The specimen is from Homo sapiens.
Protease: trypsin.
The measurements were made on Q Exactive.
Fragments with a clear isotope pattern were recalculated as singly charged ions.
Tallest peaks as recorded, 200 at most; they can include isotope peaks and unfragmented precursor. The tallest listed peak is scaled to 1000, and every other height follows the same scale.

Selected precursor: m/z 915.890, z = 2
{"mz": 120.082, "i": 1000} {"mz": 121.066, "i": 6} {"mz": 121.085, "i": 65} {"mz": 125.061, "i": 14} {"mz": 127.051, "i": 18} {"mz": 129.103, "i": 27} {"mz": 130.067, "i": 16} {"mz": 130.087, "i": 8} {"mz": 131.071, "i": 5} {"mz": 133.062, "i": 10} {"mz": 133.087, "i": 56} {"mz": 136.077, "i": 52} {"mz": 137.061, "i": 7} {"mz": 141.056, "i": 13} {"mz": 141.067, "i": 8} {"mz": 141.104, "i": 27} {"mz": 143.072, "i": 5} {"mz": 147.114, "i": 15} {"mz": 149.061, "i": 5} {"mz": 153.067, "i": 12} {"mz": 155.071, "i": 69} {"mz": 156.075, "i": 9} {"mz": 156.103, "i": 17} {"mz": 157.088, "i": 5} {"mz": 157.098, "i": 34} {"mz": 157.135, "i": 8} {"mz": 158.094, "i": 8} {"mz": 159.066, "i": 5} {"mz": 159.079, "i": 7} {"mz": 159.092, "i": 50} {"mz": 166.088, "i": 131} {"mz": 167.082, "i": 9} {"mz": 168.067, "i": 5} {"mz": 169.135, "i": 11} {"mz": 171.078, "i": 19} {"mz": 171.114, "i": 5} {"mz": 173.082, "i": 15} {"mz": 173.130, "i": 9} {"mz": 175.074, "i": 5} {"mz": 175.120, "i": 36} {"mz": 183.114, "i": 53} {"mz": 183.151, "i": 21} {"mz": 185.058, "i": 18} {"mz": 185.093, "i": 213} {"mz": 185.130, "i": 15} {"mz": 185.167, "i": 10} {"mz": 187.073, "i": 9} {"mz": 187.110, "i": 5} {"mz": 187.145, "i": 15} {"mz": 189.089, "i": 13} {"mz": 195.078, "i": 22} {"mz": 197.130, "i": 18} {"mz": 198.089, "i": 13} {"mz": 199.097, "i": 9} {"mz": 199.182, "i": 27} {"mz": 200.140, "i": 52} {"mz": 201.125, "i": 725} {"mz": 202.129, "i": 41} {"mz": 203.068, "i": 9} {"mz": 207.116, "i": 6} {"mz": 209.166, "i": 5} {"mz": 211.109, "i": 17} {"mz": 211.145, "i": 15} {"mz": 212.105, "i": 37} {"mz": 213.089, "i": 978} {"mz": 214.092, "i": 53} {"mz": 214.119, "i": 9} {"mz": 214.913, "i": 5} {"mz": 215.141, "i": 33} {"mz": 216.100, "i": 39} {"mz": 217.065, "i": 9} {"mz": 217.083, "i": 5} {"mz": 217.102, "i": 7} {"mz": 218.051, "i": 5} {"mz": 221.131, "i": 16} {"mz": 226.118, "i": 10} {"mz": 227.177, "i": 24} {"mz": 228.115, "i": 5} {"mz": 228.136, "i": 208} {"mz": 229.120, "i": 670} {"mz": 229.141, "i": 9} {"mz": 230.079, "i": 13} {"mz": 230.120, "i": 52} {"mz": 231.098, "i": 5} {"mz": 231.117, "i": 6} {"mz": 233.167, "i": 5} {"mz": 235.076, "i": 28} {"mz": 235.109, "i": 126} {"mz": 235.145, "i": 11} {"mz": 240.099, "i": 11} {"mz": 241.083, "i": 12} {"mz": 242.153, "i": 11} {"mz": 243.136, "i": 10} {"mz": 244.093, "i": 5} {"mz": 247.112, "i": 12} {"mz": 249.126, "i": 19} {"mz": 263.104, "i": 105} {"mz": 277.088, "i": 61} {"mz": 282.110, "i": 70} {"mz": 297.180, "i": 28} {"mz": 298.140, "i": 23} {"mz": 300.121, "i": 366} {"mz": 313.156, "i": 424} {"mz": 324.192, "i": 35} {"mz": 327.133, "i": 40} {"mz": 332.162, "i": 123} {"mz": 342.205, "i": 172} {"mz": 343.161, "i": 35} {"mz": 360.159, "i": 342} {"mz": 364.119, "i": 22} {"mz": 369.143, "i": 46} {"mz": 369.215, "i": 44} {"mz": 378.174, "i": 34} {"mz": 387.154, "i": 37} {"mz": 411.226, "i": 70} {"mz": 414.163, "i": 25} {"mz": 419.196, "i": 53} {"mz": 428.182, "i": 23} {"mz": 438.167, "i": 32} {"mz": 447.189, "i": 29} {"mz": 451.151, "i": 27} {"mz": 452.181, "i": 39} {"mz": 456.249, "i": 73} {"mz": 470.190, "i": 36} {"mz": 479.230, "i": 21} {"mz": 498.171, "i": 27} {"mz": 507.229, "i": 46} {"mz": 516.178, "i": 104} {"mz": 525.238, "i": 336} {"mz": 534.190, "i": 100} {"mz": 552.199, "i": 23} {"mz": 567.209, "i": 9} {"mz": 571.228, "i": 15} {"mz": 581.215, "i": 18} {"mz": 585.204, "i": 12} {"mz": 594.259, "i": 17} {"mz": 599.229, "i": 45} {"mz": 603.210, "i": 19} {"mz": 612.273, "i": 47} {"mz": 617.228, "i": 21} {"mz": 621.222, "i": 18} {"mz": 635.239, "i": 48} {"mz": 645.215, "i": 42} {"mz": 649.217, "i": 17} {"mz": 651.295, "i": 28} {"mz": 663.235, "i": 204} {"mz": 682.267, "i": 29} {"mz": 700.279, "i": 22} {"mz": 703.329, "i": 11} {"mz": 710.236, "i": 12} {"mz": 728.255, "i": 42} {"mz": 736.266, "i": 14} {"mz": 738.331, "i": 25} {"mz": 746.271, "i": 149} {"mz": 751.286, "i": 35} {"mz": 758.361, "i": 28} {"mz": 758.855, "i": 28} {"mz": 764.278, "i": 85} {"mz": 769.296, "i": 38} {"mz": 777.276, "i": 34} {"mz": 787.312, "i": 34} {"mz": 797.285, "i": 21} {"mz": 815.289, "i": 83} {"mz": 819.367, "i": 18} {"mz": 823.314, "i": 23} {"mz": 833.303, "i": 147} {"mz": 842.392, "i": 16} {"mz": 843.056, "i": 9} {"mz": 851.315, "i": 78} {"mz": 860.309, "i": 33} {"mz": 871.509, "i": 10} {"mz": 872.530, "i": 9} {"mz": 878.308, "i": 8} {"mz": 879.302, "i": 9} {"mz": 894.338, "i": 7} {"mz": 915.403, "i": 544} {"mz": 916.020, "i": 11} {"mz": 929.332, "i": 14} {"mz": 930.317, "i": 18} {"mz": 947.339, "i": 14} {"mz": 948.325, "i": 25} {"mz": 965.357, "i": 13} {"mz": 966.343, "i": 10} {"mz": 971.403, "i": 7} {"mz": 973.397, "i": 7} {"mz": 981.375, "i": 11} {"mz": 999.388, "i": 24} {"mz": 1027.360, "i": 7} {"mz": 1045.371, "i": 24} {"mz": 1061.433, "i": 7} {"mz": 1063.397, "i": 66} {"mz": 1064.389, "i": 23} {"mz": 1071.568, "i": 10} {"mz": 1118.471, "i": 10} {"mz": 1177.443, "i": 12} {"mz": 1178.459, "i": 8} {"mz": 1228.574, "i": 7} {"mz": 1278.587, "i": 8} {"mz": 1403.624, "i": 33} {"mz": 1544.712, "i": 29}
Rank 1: DILNPDSSM[+15.9949]ETSPDFF
Certainty: secure
Elemental formula: C79H115N17O31S | Theoretical neutral mass: 1829.7666 Da | Matched intensity: 46% | Precursor neutral mass: 1829.765 Da | Cleavage: one end was not made by the enzyme | Stretches of unproven order: D1-I2, P5-S8, M9-E10
Peak labels:
120.082  F immonium
121.085  F immonium iso1
166.088  y1+
201.125  a2+
202.129  a2+ iso1
211.109  b2-H2O+
229.120  b2+
282.110  internal PDS-H2O
300.121  internal PDS
313.156  y2+
324.192  b3-H2O+
327.133  internal NPD
342.205  b3+
360.159  internal PDF
364.119  internal SM[+15.9949]E
387.154  internal PDSS
414.163  internal NPDS
428.182  y3+
447.189  internal SPDF
451.151  internal SSM[+15.9949]E
456.249  b4+
507.229  y4-H2O+
525.238  y4+
534.190  internal PDSSM[+15.9949]
594.259  y5-H2O+
612.273  y5+
663.235  internal PDSSM[+15.9949]E
738.331  b7-NH3+
842.392  b8+
1118.471  b10+